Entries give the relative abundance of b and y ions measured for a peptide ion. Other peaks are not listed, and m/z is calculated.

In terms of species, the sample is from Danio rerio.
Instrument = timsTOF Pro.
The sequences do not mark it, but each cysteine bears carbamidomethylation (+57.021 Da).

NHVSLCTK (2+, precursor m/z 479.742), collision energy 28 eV
- 248.160 27 = y2
- 252.109 28 = b2
- 351.178 38 = b3
- 408.191 39 = y3
- 438.210 12 = b4
- 521.275 16 = y4
- 551.294 16 = b5
- 608.307 100 = y5
- 707.376 35 = y6
- 711.324 16 = b6
- 812.372 13 = b7
- 844.435 3 = y7

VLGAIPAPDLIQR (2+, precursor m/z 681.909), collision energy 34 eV
- 213.160 24 = b2
- 270.181 100 = b3
- 341.218 32 = b4
- 416.262 24 = y3
- 454.302 91 = b5
- 529.346 83 = y4
- 644.373 58 = y5
- 741.425 45 = y6
- 812.462 49 = y7
- 834.472 30 = b9
- 909.515 78 = y8
- 1022.599 26 = y9
- 1060.640 13 = b11
- 1150.658 56 = y11

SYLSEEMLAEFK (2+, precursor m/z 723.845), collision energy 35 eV
- 251.103 75 = b2
- 294.181 59 = y2
- 364.187 100 = b3
- 423.224 22 = y3
- 451.219 11 = b4
- 494.261 43 = y4
- 580.261 9 = b5
- 607.345 4 = y5
- 709.304 14 = b6
- 738.385 17 = y6
- 840.344 18 = b7
- 867.428 9 = y7
- 953.428 20 = b8
- 996.471 4 = y8
- 1024.466 4 = b9
- 1083.503 19 = y9
- 1196.587 9 = y10

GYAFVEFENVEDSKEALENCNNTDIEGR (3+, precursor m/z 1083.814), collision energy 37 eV
- 221.092 33 = b2
- 292.129 50 = b3
- 361.183 36 = y3
- 439.198 26 = b4
- 474.267 34 = y4
- 538.266 48 = b5
- 589.294 14 = y5
- 596.754 46 = y10^2
- 661.276 39 = y11^2
- 667.309 10 = b6
- 690.342 28 = y6
- 717.818 10 = y12^2
- 753.336 26 = y13^2
- 804.385 25 = y7
- 814.377 75 = b7
- 817.857 25 = y14^2
- 881.905 25 = y15^2
- 908.407 20 = b16^2
- 918.428 27 = y8
- 925.421 21 = y16^2
- 943.420 9 = b8
- 964.949 19 = b17^2
- 982.934 41 = y17^2
- 1029.471 29 = b18^2
- 1047.456 22 = y18^2
- 1057.463 9 = b9
- 1078.458 100 = y9
- 1086.492 51 = b19^2
- 1096.990 33 = y19^2
- 1154.011 44 = y20^2
- 1156.531 19 = b10
- 1166.507 9 = b20^2
- 1192.501 9 = y10
- 1218.533 42 = y21^2
- 1292.067 8 = y22^2
- 1321.544 44 = y11
- 1331.074 36 = b23^2
- 1356.588 58 = y23^2
- 1388.588 42 = b24^2
- 1406.122 9 = y24^2
- 1445.130 45 = b25^2
- 1479.656 39 = y25^2

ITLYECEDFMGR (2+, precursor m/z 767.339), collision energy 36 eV
- 215.139 55 = b2
- 232.140 39 = y2
- 328.223 61 = b3
- 363.181 58 = y3
- 491.286 30 = b4
- 510.249 31 = y4
- 620.329 41 = b5
- 625.276 43 = y5
- 754.319 100 = y6
- 780.360 48 = b6
- 909.402 30 = b7
- 914.349 56 = y7
- 1024.429 24 = b8
- 1043.392 36 = y8
- 1171.498 44 = b9
- 1206.455 8 = y9
- 1319.539 7 = y10
- 1420.587 7 = y11

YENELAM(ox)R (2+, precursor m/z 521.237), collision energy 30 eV
- 293.113 76 = b2
- 393.191 93 = y3
- 407.156 31 = b3
- 506.276 74 = y4
- 536.199 15 = b4
- 635.318 41 = y5
- 749.361 54 = y6
- 878.404 100 = y7

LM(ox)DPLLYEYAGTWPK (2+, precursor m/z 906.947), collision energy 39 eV
- 244.166 23 = y2
- 261.127 58 = b2
- 376.154 76 = b3
- 430.245 24 = y3
- 473.206 14 = b4
- 531.293 10 = y4
- 586.291 100 = b5
- 588.314 45 = y5
- 659.351 33 = y6
- 699.375 50 = b6
- 822.414 28 = y7
- 862.438 22 = b7
- 951.457 27 = y8
- 991.480 22 = b8
- 1114.520 52 = y9
- 1227.604 10 = y10
- 1437.741 12 = y12
- 1552.768 12 = y13

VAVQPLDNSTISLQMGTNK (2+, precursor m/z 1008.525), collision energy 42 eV
- 261.156 36 = y2
- 270.181 24 = b3
- 362.203 34 = y3
- 398.240 100 = b4
- 419.225 19 = y4
- 495.293 14 = b5
- 550.265 67 = y5
- 608.377 8 = b6
- 678.324 13 = y6
- 723.404 28 = b7
- 791.408 14 = y7
- 837.446 16 = b8
- 878.440 21 = y8
- 924.479 77 = b9
- 991.524 6 = y9
- 1025.526 17 = b10
- 1092.572 29 = y10
- 1138.610 6 = b11
- 1179.604 6 = y11
- 1225.642 13 = b12
- 1293.647 11 = y12
- 1521.758 13 = y14
- 1618.811 9 = y15

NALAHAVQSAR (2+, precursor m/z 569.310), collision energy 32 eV
- 186.087 2 = b2
- 246.156 3 = y2
- 299.171 40 = b3
- 333.188 6 = y3
- 370.208 16 = b4
- 461.247 13 = y4
- 507.267 16 = b5
- 560.315 36 = y5
- 578.305 13 = b6
- 631.352 100 = y6
- 677.373 6 = b7
- 768.411 54 = y7
- 805.432 3 = b8
- 839.448 58 = y8
- 892.464 2 = b9
- 952.532 14 = y9
- 963.501 3 = b10
- 1023.569 1 = y10

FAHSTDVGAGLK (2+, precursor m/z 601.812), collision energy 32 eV
- 260.197 50 = y2
- 317.218 57 = y3
- 356.172 93 = b3
- 388.255 43 = y4
- 443.204 30 = b4
- 445.277 10 = y5
- 544.251 37 = b5
- 544.345 55 = y6
- 659.278 10 = b6
- 659.372 33 = y7
- 758.347 27 = b7
- 760.420 100 = y8
- 815.368 30 = b8
- 847.452 66 = y9
- 886.405 9 = b9
- 943.427 57 = b10
- 984.511 17 = y10
- 1055.548 8 = y11
- 1056.511 17 = b11

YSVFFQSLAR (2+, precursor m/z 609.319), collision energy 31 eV
- 350.171 16 = b3
- 446.272 17 = y4
- 497.239 64 = b4
- 574.331 91 = y5
- 644.308 48 = b5
- 721.399 100 = y6
- 868.468 60 = y7
- 967.536 16 = y8
- 1054.568 59 = y9

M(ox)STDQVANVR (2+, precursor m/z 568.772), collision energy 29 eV
- 235.075 34 = b2
- 336.122 29 = b3
- 388.230 79 = y3
- 451.149 17 = b4
- 459.267 96 = y4
- 558.336 100 = y5
- 579.208 13 = b5
- 678.276 61 = b6
- 686.394 80 = y6
- 749.313 14 = b7
- 801.421 95 = y7
- 902.469 74 = y8
- 989.501 50 = y9